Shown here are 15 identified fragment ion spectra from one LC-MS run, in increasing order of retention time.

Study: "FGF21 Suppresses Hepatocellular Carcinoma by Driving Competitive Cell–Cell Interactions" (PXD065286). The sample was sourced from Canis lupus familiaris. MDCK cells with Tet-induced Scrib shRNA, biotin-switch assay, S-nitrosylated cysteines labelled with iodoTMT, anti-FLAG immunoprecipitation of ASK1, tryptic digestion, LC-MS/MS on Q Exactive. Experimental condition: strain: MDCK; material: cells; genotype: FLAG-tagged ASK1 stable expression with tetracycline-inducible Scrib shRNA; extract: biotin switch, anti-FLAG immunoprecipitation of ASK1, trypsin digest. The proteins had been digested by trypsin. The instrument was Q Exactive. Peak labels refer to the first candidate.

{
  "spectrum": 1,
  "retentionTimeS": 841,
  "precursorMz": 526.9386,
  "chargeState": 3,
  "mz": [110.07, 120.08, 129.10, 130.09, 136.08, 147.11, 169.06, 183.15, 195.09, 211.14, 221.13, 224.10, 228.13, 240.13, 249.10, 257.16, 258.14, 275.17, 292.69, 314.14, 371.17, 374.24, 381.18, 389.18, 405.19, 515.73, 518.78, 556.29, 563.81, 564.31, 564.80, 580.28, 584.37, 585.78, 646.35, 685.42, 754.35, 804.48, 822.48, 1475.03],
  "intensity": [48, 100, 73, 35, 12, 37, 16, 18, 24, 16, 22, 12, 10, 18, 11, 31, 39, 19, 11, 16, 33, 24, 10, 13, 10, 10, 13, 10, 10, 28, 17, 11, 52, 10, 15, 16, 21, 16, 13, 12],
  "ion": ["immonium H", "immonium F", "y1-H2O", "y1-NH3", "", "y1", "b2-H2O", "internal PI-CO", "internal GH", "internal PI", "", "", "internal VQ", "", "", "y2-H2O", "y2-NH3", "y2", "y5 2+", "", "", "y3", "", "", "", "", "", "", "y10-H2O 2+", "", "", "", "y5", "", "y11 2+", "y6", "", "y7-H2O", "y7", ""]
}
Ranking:
* EGTFQGHHTPIVQK (0.99)
Elemental formula: C70H107N21O21 | Measured neutral mass: 1577.794 Da

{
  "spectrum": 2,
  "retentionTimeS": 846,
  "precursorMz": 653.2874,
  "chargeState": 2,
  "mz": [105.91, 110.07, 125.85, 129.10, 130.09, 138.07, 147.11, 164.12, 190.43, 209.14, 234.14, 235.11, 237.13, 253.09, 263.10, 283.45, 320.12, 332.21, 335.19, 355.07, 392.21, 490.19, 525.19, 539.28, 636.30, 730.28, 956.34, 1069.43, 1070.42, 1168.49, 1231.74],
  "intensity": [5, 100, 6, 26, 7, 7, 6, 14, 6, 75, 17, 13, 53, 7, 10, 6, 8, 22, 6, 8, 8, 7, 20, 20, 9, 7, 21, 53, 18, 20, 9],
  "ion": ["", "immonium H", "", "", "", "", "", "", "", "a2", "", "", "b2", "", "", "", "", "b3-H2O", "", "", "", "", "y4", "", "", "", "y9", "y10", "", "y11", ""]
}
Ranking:
* HVLTGSADNSC[+45.9877]R (0.90)
Organism: Canis lupus | Measured neutral mass: 1304.560 Da

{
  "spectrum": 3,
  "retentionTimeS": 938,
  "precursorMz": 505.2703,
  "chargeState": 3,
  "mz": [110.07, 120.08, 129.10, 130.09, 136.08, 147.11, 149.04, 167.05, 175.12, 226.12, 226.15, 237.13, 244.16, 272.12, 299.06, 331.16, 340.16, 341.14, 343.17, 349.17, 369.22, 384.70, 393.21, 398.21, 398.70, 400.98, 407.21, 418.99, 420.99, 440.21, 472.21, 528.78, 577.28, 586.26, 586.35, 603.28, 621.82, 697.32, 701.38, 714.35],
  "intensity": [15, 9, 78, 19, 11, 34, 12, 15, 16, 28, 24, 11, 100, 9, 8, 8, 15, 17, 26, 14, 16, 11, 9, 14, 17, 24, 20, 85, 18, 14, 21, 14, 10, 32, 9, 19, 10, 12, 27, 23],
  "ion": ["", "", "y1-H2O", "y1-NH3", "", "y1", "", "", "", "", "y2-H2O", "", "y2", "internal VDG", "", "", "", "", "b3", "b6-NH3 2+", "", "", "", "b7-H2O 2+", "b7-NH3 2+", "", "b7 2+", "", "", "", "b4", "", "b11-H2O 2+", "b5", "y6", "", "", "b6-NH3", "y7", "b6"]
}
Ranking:
* RADENKVDGVSVPK (0.99)
Elemental formula: C63H108N20O23 | Organism: Canis lupus | Measured neutral mass: 1512.789 Da

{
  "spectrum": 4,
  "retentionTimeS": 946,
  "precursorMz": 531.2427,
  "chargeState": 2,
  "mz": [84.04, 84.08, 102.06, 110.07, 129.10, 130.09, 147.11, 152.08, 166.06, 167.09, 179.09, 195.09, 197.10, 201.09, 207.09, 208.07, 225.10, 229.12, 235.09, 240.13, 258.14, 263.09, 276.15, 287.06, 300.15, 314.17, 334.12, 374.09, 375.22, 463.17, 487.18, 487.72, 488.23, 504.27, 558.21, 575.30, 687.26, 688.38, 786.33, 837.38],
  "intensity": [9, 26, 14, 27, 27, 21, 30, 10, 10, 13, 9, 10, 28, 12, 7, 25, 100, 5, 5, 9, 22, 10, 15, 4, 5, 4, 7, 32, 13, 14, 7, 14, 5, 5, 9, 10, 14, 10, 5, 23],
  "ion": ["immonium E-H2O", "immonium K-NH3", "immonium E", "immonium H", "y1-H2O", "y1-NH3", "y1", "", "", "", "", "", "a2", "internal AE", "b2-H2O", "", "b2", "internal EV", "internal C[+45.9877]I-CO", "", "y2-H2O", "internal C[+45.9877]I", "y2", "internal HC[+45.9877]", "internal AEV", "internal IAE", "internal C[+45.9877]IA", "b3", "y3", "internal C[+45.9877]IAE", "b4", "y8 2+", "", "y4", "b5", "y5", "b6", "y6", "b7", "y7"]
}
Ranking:
* SHC[+45.9877]IAEVEK (0.90)
Organism: Bos taurus | Measured neutral mass: 1060.471 Da

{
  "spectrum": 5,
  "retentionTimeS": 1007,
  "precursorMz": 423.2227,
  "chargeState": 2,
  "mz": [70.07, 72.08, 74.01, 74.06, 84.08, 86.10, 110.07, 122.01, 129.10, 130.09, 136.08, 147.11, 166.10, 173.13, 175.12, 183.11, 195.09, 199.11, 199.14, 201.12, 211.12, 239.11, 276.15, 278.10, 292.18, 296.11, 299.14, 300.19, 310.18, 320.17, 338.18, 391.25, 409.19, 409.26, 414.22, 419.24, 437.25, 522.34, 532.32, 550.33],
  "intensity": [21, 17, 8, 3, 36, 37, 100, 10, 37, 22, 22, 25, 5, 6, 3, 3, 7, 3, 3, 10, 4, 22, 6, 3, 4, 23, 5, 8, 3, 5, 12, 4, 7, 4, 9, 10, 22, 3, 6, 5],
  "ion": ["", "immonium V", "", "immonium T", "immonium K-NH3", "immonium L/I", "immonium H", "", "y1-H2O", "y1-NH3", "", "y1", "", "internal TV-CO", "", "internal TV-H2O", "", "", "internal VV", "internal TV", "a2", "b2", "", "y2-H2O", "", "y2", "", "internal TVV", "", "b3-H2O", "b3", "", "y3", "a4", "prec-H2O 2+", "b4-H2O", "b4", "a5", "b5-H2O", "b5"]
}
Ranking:
* HTVVIC[+45.9877]K (0.90)
Measured neutral mass: 844.431 Da

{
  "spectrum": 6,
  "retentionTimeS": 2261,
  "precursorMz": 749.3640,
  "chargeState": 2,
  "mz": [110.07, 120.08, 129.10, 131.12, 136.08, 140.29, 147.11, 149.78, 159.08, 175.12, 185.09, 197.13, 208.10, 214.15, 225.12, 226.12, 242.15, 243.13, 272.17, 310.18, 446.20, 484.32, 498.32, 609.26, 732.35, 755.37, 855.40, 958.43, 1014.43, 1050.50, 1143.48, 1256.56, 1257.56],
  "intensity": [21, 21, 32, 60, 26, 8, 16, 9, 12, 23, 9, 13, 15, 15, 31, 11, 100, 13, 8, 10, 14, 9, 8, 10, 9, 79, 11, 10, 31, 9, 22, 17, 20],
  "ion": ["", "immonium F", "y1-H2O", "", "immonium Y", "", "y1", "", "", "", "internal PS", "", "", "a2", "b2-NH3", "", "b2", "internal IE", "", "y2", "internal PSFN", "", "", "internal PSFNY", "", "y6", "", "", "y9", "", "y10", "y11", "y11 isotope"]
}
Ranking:
* LQIEGSDPSFNYK (0.99)
Elemental formula: C67H100N16O23 | Organism: Canis lupus | Measured neutral mass: 1496.713 Da

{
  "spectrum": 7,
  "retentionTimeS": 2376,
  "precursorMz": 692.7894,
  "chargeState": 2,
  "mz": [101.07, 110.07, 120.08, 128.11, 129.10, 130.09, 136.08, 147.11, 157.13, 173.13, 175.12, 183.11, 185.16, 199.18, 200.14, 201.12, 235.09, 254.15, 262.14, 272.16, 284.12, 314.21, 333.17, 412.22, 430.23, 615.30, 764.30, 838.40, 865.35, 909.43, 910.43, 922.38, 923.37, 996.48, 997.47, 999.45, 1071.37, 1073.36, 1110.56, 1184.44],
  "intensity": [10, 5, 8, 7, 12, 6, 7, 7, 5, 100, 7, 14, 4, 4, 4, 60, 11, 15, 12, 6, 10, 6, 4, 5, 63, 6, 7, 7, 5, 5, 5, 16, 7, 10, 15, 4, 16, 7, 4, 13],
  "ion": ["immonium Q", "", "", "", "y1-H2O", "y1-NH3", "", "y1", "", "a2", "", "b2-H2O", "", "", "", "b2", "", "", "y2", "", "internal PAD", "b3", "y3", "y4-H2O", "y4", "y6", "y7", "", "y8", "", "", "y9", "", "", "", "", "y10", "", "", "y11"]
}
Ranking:
* TVLC[+45.9877]GTC[+45.9877]GQPADK (0.90)
Organism: Canis lupus | Measured neutral mass: 1383.564 Da

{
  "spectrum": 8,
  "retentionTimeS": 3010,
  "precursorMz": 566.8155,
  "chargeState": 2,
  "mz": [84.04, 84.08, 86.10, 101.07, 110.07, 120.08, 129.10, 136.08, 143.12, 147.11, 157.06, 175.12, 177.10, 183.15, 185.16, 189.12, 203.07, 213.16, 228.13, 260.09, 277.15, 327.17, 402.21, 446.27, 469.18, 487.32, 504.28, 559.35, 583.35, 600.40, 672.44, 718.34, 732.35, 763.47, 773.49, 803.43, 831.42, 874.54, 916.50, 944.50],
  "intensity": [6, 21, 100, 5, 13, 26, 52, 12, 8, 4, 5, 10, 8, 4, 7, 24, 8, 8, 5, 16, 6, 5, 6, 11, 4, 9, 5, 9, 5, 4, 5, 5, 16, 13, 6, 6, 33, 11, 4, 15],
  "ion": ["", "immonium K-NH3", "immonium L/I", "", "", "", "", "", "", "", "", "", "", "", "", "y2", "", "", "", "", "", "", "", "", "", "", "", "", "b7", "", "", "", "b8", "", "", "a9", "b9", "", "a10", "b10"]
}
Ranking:
* IKGVGGAC[+45.9877]VLVA (0.90)
Measured neutral mass: 1131.616 Da

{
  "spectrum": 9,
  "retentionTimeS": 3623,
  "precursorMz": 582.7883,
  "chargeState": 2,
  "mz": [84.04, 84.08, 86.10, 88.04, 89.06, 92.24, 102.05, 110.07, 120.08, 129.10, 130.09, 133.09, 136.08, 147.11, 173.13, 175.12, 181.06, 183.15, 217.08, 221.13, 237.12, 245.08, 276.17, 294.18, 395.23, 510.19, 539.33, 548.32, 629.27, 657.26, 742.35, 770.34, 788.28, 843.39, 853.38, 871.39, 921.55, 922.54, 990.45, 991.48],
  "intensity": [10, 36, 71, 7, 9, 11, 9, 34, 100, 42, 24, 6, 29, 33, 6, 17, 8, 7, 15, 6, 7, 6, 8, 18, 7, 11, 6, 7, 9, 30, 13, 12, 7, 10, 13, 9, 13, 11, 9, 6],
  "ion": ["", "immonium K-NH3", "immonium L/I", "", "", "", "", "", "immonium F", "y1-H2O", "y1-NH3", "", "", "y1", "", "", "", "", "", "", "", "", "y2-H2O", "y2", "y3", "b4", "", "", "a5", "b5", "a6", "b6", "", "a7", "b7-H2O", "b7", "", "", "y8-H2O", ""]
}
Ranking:
* RGFC[+45.9877]FITFK (0.90)
Measured neutral mass: 1163.562 Da

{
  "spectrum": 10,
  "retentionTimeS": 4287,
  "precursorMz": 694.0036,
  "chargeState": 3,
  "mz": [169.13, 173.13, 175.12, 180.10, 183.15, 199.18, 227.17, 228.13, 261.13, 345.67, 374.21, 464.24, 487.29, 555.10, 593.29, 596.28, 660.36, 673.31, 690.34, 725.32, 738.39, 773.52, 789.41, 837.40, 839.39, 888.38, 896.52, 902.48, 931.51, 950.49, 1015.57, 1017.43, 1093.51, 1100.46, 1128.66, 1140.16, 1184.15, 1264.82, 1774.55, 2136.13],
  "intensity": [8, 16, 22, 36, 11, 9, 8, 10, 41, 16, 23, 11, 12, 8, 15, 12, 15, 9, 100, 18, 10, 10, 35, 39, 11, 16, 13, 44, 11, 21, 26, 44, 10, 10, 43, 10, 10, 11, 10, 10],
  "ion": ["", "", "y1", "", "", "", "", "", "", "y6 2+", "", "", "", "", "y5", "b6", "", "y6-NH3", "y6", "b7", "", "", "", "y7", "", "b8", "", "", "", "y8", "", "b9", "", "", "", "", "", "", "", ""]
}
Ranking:
* GSSHQVEYEILFPGC[+45.9877]VLR (0.90)
Measured neutral mass: 2078.989 Da

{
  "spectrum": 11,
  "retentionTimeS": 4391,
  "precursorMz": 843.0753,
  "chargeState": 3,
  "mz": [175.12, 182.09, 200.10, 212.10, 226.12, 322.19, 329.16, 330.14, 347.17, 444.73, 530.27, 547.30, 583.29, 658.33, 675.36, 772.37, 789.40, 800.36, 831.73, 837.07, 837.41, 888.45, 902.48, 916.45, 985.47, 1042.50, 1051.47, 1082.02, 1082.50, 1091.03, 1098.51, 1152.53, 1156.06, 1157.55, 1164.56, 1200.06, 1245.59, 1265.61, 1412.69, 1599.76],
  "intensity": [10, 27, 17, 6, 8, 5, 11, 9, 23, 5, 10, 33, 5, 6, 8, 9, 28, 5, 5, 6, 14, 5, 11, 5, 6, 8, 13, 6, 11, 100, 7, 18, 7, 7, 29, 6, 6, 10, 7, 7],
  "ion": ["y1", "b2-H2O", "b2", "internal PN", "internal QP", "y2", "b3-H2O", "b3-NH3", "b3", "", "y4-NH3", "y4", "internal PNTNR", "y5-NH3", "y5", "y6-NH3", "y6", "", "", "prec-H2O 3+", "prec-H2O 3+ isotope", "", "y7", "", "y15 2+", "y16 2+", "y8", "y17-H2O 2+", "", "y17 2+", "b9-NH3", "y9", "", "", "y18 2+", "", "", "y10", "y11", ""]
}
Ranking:
* QAFPNTNRWFLTC[+45.9877]INQPQFR (0.90)
Measured neutral mass: 2526.204 Da

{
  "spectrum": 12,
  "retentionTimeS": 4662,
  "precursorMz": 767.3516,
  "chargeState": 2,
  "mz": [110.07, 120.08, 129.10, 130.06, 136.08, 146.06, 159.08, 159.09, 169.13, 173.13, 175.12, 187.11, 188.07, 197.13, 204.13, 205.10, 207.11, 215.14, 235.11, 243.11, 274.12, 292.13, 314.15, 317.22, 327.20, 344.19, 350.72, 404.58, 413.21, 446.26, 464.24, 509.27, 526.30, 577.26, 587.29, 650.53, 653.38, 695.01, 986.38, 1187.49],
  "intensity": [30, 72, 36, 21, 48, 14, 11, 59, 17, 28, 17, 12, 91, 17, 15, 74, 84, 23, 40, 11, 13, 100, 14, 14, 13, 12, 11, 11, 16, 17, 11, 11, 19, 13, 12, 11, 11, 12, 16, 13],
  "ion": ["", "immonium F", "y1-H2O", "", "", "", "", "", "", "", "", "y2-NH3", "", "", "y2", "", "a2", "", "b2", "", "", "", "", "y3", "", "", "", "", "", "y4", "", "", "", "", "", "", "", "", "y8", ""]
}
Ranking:
* SFLTVEDC[+45.9877]FELGK (0.90)
Organism: Canis lupus | Measured neutral mass: 1532.689 Da

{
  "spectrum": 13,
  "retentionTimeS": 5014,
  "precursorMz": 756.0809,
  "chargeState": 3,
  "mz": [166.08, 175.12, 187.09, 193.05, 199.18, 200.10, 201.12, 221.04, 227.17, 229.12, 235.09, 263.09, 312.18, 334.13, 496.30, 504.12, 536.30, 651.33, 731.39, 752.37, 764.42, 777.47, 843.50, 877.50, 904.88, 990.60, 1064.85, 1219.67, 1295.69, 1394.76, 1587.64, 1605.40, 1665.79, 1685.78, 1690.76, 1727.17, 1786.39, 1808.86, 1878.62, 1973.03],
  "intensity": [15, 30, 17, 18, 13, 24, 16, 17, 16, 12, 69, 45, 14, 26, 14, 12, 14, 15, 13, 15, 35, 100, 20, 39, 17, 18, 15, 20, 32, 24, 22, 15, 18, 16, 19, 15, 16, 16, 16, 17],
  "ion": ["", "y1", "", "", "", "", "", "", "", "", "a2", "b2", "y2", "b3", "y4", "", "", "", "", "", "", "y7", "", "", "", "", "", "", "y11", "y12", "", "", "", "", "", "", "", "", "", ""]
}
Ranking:
* C[+45.9877]IALAQLLVEQNFPAIAIHR (0.90)
Organism: Canis lupus | Measured neutral mass: 2265.221 Da

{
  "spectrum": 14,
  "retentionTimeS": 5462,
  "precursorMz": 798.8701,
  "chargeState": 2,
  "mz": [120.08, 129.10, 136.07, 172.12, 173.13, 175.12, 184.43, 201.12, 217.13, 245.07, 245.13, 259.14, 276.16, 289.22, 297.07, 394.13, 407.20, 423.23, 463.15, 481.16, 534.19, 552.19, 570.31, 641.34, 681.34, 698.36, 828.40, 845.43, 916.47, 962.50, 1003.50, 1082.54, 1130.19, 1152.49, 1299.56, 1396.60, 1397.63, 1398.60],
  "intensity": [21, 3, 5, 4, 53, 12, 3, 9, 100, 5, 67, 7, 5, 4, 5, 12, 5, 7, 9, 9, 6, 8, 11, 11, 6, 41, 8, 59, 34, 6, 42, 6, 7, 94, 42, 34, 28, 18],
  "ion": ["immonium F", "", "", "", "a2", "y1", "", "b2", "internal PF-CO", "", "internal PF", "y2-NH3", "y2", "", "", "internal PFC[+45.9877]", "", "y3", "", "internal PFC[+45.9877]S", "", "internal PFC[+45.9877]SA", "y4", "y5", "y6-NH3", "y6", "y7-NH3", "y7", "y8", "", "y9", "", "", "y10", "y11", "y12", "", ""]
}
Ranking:
* TVPFC[+45.9877]SAFGAFFTR (0.90)
Organism: Canis lupus | Measured neutral mass: 1595.726 Da

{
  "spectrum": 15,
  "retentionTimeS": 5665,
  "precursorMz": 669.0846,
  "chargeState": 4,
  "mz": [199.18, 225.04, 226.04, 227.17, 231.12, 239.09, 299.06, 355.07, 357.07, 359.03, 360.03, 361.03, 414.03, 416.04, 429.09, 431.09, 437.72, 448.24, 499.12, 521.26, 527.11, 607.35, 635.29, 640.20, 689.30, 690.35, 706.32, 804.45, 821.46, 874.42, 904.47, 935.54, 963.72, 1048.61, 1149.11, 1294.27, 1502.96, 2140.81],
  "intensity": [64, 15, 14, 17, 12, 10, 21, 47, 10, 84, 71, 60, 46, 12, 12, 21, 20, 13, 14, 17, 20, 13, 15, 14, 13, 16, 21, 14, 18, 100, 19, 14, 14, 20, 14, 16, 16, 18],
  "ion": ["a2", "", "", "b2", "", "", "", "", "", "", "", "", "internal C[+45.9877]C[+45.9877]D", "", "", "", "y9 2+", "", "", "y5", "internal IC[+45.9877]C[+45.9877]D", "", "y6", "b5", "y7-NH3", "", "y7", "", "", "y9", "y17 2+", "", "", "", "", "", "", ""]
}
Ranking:
* LIC[+45.9877]C[+45.9877]DILDVLDKHLIPAANTGESK (0.90)
Measured neutral mass: 2672.309 Da